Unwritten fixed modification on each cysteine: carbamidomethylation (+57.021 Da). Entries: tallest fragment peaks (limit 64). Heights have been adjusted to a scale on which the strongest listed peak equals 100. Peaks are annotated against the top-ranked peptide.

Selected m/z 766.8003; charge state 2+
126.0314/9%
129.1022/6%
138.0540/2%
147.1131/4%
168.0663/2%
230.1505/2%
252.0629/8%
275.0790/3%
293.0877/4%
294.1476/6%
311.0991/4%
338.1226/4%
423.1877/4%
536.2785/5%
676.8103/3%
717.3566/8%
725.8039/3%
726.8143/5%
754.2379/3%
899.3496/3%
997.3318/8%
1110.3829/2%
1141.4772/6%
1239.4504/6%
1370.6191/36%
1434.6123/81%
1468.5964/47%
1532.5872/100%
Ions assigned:
147.1131	y1
294.1476	y2
423.1877	y3
536.2785	y4
338.1226	b2
754.2379	b6
997.3318	b8
1239.4504	b10
129.1022	y1-H2O
230.1505	y2-CH4SO
899.3496	b8-H3PO4
1141.4772	b10-H3PO4
1532.5872	prec
Assignment: RT[+79.9663]GDEDQDIEM[+15.9949]K
Assignment confidence: very likely
Mods: phosphorylation on T2 and oxidation on M11
Chemical formula: C56H94N17O29PS
Monoisotopic mass: 1531.5862 Da
Mass error: -0.1 ppm
Explained intensity: 42%
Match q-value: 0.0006
From protein: Choline transporter-like protein 4 (A0A913XR61)
Location: 7-18
Protein's organism: Exaiptasia diaphana
Residues whose order the peaks leave open: R1-T2, G3-D6, Q7-D8

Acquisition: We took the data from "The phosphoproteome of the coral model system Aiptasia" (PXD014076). The sample was prepared from Exaiptasia diaphana. Conditions of this sample: material: whole anemones; extract: TiO2 phosphopeptide enrichment after high pH fractionation. Proteins were cut into peptides with trypsin. The peak lists were processed by MaxQuant, which moves fragments of known charge to their 1+ m/z.